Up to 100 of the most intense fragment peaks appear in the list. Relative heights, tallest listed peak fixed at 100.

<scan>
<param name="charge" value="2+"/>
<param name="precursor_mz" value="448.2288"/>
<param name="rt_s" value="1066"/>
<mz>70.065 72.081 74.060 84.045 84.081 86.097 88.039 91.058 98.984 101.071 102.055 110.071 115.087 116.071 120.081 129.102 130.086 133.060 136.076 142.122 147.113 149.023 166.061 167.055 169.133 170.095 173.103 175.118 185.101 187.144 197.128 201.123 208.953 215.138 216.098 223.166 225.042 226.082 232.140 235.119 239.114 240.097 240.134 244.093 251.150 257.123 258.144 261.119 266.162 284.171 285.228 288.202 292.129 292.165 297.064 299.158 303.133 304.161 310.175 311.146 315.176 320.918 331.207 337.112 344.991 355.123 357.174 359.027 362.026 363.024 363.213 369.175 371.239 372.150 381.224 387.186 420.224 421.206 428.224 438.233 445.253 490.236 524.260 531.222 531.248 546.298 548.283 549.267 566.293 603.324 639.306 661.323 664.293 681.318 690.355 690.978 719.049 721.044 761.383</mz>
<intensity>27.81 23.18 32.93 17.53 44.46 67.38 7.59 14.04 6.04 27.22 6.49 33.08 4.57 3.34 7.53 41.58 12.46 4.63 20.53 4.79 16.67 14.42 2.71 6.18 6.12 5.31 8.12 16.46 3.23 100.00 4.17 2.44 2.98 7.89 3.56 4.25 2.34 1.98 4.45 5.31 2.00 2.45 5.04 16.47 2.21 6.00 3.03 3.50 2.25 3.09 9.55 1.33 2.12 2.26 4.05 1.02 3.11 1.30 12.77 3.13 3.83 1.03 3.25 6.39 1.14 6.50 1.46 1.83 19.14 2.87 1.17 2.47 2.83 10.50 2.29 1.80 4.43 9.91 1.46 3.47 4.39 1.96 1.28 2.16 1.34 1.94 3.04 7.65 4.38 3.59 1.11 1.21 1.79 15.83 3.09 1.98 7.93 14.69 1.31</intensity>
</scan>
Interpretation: TLDQQYK
Match confidence: 0.99
Modifications: none
Precursor mass error: -1.8 ppm
Explained intensity: 54%
Bonds covered: 5 of 6
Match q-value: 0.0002
Precursor neutral mass: 894.443 Da
Residues the ladder does not order: T1-L2
Peak annotations: {"147.113": "y1", "310.175": "y2", "438.233": "y3", "566.293": "y4", "681.318": "y5", "215.138": "b2", "129.102": "y1-H2O", "130.086": "y1-NH3", "292.165": "y2-H2O", "420.224": "y3-H2O", "421.206": "y3-NH3", "548.283": "y4-H2O", "549.267": "y4-NH3", "664.293": "y5-NH3", "197.128": "b2-H2O", "74.060": "a1", "187.144": "a2", "357.174": "int(LDQ)", "372.150": "int(DQQ)", "84.045": "imm. Q-NH3", "84.081": "imm. K-NH3", "86.097": "imm. L/I", "88.039": "imm. D", "101.071": "imm. Q", "136.076": "imm. Y"}

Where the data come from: The sample material stems from Schistosoma mansoni. Sample conditions: material: male posterior third (back end); time: adult, 45 days after mouse infection; sex: male. Protease for the digest: trypsin.